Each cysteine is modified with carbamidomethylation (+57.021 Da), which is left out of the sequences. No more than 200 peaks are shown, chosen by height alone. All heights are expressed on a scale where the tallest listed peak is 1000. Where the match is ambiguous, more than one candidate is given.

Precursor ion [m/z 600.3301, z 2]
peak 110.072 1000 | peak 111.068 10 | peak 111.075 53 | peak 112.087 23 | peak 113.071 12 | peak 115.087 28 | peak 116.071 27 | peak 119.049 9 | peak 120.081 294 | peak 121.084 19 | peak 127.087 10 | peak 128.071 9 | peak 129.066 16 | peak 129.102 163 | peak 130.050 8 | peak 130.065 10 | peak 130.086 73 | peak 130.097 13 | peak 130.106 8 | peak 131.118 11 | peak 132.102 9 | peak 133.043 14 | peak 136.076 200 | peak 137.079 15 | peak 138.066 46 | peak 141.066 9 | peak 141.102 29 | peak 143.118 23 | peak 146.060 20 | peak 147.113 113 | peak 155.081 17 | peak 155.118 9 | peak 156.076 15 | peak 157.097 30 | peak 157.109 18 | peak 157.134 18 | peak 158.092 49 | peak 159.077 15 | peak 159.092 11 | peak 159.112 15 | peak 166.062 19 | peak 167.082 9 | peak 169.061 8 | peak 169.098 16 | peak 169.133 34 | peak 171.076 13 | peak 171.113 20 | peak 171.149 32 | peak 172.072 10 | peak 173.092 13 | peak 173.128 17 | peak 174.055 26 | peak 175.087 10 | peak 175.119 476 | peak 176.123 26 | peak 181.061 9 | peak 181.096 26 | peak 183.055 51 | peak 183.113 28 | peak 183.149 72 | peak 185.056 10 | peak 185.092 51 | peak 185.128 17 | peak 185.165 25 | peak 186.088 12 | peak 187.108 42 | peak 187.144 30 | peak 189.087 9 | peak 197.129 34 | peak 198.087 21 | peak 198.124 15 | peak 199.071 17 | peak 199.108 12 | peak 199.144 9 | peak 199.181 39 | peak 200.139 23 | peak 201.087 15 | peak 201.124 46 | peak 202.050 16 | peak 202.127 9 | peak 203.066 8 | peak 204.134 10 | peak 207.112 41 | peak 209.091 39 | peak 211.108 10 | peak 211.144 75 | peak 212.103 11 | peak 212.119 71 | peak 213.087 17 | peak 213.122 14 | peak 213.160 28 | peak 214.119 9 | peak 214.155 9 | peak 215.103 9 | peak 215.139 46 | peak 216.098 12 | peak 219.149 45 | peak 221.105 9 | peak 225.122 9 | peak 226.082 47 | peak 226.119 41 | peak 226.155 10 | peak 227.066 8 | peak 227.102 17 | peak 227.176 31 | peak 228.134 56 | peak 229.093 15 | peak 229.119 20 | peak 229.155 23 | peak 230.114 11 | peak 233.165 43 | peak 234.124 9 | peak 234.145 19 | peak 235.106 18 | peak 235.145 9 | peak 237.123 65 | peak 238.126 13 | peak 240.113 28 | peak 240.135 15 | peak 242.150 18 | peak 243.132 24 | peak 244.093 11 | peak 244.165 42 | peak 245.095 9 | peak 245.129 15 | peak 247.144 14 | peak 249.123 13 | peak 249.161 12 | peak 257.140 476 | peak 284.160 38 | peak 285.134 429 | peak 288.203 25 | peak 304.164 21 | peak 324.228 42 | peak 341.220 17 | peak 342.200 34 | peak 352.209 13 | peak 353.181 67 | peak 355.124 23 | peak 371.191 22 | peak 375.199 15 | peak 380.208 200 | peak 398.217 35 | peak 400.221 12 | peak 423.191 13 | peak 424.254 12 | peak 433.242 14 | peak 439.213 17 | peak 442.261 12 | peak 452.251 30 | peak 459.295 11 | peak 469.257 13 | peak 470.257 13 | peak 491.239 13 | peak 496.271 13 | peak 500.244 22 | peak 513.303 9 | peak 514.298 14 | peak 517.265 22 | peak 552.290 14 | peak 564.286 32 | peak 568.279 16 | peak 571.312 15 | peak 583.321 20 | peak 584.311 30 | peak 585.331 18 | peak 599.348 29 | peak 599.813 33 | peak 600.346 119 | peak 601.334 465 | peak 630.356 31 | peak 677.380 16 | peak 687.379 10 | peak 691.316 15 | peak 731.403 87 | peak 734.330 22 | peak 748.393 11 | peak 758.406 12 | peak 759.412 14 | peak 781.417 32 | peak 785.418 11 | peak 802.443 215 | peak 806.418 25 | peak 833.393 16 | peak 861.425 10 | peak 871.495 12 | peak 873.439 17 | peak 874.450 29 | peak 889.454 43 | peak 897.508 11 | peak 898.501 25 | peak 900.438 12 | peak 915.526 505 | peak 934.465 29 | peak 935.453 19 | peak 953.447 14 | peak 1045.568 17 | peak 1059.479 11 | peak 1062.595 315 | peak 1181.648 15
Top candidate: HFLATLNLDR [high, 99%]
Chemical formula: C54H86N16O15
Error: -0.2 ppm
Share of listed intensity explained: 53%
Measured neutral mass: 1198.646 Da
Order not shown by the fragments: N7-D9
Ions assigned: immonium H (110.07), immonium H isotope (111.08), immonium R-NH3 (112.09), immonium F (120.08), immonium F isotope (121.08), int(AT-H2O) (155.08), y1-H2O (157.11), int(LA-CO) (157.13), y1-NH3 (158.09), int(AT) (173.09), y1 (175.12), y1 isotope (176.12), int(LA) (185.13), int(TL-CO) (187.14), int(TL-H2O) (197.13), int(LN-CO) (200.14), int(LD-CO) (201.12), int(LD-CO) isotope (202.13), int(TL) (215.14), int(LN) (228.13), int(LD) (229.12), a2 (257.14), b2 (285.13), int(LNL) (341.22), b6^2+ (342.20), b3-H2O (380.21), b3 (398.22), int(ATLN) (400.22), int(FLAT) (433.24), b4 (469.26), y4-NH3 (500.24), b5-H2O (552.29), y5 (630.36), y6 (731.40), y7-NH3 (785.42), y7 (802.44), y8-H2O (897.51), y8-NH3 (898.50), y8 (915.53), y9-NH3 (1045.57), y9 (1062.60)

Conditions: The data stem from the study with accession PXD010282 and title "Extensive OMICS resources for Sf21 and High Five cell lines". Organisms in this study: Spodoptera frugiperda and Trichoplusia ni. Sample conditions: strain: Sf21; material: cells; extract: tryptic peptides, high pH reversed-phase prefractionated; method: MaxQuant Andromeda peak list, HCD FTMS. For digestion, trypsin was used. Peaks come from MaxQuant's processed lists, in which most multiply charged fragments are given as 1+.